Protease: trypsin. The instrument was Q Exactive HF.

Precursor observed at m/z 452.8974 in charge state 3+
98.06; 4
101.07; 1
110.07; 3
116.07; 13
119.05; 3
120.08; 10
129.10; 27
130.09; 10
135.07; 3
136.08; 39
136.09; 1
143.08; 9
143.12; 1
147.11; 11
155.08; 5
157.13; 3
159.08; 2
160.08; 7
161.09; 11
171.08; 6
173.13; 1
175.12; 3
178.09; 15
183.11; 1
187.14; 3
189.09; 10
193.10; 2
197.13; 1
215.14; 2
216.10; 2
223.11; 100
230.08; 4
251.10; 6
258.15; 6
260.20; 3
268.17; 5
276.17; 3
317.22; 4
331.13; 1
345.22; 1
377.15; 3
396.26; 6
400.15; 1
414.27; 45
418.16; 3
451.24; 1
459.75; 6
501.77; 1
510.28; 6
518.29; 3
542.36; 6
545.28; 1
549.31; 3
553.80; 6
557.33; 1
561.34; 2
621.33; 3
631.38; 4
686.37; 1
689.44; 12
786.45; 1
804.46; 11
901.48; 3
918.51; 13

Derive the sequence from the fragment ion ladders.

Precursor neutral mass is 1355.670 Da (m/z 452.8974, charge state 3+).

y ladder as read from the C-terminus, with water plus a proton (19.018) as the base:
y1 147.11: +128.09 = K
y2 260.20: +113.09 = L/I
y3 317.22: +57.02 = G
y4 414.27: +97.05 = P
y5 542.36: +128.09 = K
y6 689.44: +147.08 = F
y7 804.46: +115.02 = D
y8 918.51: +114.05 = N
The gap from the last y ion to the whole peptide (MH+) is 438.17, which corresponds to a gap of unknown composition

Reading, N- to C-terminus: {438.17}NDFKPGLK (unresolved stretches are given as masses). I and L are not distinguished.

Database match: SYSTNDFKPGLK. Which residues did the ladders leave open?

438.17 = SYST (calculated 438.175)
Whole peptide: calculated 1355.672 Da, measured 1355.670.

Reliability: firm
Fragment annotation: 120.08 (F immonium), 129.10 (y(1)-18), 130.09 (y(1)-17), 136.08 (Y immonium), 147.11 (y(1)), 155.08 (PG internal), 161.09 (ST-28 internal), 171.08 (ST-18 internal), 189.09 (ST internal), 216.10 (TN internal), 223.11 (a(2)), 230.08 (ND internal), 251.10 (b(2)), 260.20 (y(2)), 268.17 (PGL internal), 276.17 (FK internal), 317.22 (y(3)), 331.13 (TND internal), 345.22 (y(6)^2), 377.15 (NDF internal), 396.26 (y(4)-18), 414.27 (y(4)), 418.16 (STND internal), 451.24 (y(8)-17^2), 459.75 (y(8)^2), 501.77 (y(9)-17^2), 510.28 (y(9)^2), 542.36 (y(5)), 545.28 (y(10)-17^2), 553.80 (y(10)^2), 689.44 (y(6)), 786.45 (y(7)-18), 804.46 (y(7)), 901.48 (y(8)-17), 918.51 (y(8))